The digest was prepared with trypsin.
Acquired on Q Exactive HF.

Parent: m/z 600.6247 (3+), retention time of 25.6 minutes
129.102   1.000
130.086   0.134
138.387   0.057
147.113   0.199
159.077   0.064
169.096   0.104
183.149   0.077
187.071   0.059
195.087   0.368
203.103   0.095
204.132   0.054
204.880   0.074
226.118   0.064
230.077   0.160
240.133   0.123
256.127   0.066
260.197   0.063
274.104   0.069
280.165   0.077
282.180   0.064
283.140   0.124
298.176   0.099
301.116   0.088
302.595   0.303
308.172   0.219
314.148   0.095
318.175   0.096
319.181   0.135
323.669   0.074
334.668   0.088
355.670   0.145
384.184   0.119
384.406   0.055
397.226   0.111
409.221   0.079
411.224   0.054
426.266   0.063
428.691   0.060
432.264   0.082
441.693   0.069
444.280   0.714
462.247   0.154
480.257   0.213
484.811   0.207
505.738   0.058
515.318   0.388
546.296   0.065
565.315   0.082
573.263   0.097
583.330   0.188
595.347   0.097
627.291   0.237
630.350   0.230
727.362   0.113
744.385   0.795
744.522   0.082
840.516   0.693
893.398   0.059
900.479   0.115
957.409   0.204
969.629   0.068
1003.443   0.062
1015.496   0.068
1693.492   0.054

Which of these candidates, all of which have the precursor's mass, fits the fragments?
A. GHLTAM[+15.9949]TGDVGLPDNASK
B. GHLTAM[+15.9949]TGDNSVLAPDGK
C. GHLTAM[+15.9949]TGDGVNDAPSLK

Option C, GHLTAM[+15.9949]TGDGVNDAPSLK.

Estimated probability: 0.99
Interpreted peaks: {"y1": 147.11, "y2": 260.20, "y4": 444.28, "y5": 515.32, "y6": 630.35, "y7": 744.39, "y9": 900.48, "y10": 1015.50, "b2": 195.09, "b3": 308.17, "b4": 409.22, "b5": 480.26, "b6": 627.29, "b6++": 314.15, "b10": 957.41, "y1-H2O": 129.10, "y1-NH3": 130.09, "y4-H2O": 426.27, "y7-NH3": 727.36, "b5-H2O": 462.25, "b7-H2O++": 355.67, "b9-H2O++": 441.69, "internal TG": 159.08, "internal AP": 169.10, "internal DA": 187.07, "internal ND": 230.08, "internal APS": 256.13, "internal TGD": 274.10, "internal PSL-H2O": 280.17, "internal PSL": 298.18, "internal NDA": 301.12}